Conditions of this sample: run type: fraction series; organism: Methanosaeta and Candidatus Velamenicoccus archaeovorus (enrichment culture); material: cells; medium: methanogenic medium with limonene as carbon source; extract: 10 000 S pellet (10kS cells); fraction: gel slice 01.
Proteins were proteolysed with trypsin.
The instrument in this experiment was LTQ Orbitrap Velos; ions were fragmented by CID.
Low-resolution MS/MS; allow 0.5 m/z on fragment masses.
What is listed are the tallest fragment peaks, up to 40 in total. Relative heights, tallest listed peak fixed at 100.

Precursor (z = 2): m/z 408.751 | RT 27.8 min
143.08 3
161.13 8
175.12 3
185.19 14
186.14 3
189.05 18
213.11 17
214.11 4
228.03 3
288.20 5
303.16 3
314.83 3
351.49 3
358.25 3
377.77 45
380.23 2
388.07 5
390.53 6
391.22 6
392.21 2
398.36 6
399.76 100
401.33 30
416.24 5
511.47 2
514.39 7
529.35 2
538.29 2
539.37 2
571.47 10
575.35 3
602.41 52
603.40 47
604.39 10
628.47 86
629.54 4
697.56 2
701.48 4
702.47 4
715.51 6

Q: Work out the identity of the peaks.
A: 175.12 is y1, 288.20 is y2, 401.33 is y3, 514.39 is y4, 571.47 is y5, 628.47 is y6, 314.83 is y6(2+), 715.51 is y7, 358.25 is y7(2+), 189.05 is b2, 303.16 is b4, 416.24 is b5, 529.35 is b6, 697.56 is y7-H2O, 161.13 is a2, 399.76 is precursor-H2O(2+), 629.54 is y6 iso1

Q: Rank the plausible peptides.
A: TSGGILLR, confident, 99%

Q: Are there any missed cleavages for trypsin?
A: None were missed.

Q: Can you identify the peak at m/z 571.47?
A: The signal at m/z 571.47 corresponds to y5, namely the last 5 residues (GILLR), charge 1+.

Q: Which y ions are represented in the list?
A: y1, y2, y3, y4, y5, y6 and y7.

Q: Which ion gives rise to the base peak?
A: The peak at m/z 399.76 belongs to precursor-H2O(2+), i.e. the whole peptide after loss of water.